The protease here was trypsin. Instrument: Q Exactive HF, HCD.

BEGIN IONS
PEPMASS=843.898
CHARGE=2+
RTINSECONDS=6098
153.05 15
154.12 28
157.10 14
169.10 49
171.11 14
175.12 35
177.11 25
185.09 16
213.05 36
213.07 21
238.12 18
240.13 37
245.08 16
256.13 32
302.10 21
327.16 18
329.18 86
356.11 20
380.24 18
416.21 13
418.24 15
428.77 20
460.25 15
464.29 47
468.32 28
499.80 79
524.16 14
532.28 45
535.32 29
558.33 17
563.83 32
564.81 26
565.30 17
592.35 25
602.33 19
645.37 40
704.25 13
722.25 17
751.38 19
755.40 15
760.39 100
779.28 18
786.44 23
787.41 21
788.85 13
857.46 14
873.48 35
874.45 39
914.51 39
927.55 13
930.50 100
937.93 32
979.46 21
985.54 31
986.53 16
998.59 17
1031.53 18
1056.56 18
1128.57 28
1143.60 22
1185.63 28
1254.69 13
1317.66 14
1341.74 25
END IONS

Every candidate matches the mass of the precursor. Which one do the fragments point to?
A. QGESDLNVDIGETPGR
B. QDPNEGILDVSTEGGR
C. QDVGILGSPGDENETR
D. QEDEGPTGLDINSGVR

It's D: QEDEGPTGLDINSGVR. b and y ions with a match: 1 for A, 1 for B, 1 for C and 9 for D.

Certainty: near certain
Peak labels: y9 (930.50), y7 (760.39), y5 (532.28), y6 (645.37), y1 (175.12), y8 (873.48), internal GPT (256.13), y12 (1185.63), y11++ (564.81), internal DEG (302.10), b3-NH3 (356.11), internal GPT-H2O (238.12), y4 (418.24)